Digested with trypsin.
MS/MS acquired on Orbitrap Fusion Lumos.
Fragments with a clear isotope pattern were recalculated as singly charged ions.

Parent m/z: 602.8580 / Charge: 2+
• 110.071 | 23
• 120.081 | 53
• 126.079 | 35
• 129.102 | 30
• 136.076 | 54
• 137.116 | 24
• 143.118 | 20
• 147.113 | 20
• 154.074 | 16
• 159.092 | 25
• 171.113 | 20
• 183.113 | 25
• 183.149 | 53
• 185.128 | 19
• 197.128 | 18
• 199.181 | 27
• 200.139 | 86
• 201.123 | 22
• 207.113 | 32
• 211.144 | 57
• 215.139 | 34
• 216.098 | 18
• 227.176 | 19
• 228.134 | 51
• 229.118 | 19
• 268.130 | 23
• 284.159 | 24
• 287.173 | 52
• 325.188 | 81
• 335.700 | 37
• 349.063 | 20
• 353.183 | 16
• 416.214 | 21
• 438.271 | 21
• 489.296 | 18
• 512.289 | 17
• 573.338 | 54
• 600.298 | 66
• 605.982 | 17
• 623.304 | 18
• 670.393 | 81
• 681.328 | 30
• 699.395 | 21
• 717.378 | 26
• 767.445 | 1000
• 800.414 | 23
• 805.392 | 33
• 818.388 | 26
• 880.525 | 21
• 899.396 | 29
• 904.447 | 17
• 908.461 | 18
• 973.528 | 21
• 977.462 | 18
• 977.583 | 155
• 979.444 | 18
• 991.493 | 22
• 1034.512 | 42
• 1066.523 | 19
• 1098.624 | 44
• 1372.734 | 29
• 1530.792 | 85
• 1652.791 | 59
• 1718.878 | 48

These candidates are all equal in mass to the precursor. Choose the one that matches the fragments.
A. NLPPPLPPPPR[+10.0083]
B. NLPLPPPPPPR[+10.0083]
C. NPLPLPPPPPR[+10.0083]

(B)
The number of matched b and y ions is 8 for A, 12 for B and 7 for C.

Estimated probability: 0.99
Assigned peaks: 767.445 -> y7, 977.583 -> y9, 200.139 -> a2, 325.188 -> b3, 670.393 -> y6, 211.144 -> int LP, 573.338 -> y5, 183.149 -> int LP-CO, 287.173 -> y5²⁺, 228.134 -> b2, 335.700 -> y6²⁺, 438.271 -> b4, 880.525 -> y8, 185.128 -> y1, 489.296 -> y9²⁺